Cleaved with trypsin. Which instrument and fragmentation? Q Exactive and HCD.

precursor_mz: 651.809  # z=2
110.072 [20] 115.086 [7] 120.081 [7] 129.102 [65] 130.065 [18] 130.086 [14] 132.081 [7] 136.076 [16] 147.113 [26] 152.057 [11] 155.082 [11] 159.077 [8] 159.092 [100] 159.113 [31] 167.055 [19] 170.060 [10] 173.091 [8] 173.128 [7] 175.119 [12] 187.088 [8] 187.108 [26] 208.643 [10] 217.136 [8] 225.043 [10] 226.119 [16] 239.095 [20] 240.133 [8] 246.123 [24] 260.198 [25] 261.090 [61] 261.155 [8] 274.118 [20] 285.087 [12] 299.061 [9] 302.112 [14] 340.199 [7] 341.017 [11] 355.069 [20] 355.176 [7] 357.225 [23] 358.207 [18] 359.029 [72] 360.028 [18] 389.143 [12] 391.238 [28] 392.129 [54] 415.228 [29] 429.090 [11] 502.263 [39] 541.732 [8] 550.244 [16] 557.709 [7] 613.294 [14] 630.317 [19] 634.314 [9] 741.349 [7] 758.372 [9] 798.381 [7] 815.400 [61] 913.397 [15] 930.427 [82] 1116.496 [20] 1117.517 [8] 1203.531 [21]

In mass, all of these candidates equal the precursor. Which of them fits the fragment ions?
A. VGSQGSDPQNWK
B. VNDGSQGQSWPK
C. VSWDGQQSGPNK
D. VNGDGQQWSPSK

Candidate C, VSWDGQQSGPNK.

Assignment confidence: 99%
Fragment matches: {"y1-H2O": 129.10, "y1-NH3": 130.09, "y1": 147.11, "int(GP)": 155.08, "immonium W": 159.09, "a2": 159.11, "b2": 187.11, "int(SW-CO)": 246.12, "y2": 261.16, "int(SW)": 274.12, "int(WD)": 302.11, "y3-H2O": 340.20, "b3-H2O": 355.18, "y3": 358.21, "int(SWD)": 389.14, "y4": 415.23, "y5": 502.26, "y10-NH3²⁺": 550.24, "y6-NH3": 613.29, "y6": 630.32, "y7-NH3": 741.35, "y7": 758.37, "y8-NH3": 798.38, "y8": 815.40, "y9-NH3": 913.40, "y9": 930.43, "y10": 1116.50, "y11": 1203.53}